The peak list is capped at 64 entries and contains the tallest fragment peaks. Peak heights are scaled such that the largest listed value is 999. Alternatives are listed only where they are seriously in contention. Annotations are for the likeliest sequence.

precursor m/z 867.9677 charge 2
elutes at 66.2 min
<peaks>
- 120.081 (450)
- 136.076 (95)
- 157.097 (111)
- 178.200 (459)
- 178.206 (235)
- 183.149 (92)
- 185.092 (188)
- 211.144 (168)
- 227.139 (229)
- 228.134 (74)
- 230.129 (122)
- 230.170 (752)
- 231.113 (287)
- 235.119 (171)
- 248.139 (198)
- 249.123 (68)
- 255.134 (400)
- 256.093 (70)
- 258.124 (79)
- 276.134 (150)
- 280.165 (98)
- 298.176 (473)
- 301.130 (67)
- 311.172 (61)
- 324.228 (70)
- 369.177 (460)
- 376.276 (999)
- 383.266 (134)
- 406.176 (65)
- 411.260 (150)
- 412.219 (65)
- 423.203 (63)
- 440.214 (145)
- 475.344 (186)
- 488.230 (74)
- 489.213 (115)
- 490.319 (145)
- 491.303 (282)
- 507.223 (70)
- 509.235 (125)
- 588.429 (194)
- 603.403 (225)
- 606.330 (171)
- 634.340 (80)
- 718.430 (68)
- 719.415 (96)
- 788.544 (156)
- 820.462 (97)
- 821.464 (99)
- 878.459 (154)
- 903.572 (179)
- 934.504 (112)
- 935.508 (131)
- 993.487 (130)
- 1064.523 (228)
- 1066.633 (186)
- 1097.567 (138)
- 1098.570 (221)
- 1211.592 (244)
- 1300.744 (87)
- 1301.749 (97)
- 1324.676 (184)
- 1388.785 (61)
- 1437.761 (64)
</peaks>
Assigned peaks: 376.276 [y(1)]; 490.319 [y(2)]; 603.403 [y(3)]; 718.430 [y(4)]; 878.459 [y(5)]; 993.487 [y(6)]; 1064.523 [y(7)]; 1211.592 [y(8)]; 1324.676 [y(9)]; 1437.761 [y(10)]; 185.092 [b(2)]; 298.176 [b(3)]; 411.260 [b(4)]; 280.165 [b(3)-H2O]; 157.097 [a(2)]; 383.266 [a(4)]; 324.228 [int. PLI]; 120.081 [Imm-F]; 230.170 [intact tag]
Potential peptides:
1. SPLIIFADC[Carbamidomethyl]DLNK[TMT6plex]: 99%
Calculated monoisotopic mass: 1733.9225 Da
Error: -1.0 ppm
Explained intensity: 42%
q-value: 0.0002
Protein match: Cytosolic 10-formyltetrahydrofolate dehydrogenase (Aldh1l1, Q8R0Y6)
Species: Mus musculus

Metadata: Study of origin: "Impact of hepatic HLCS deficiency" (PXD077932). The sample under study is from Mus musculus. The sample: run type: fraction series; material: liver; genotype: Hlcs floxed; time: 24 h fasted; tmt mix: eGFP-injected control and iCre-injected Hlcs liver knockout; fraction: 3. Peptides were generated by digestion with trypsin. Precursors were fragmented using HCD; instrument: Orbitrap Fusion Lumos.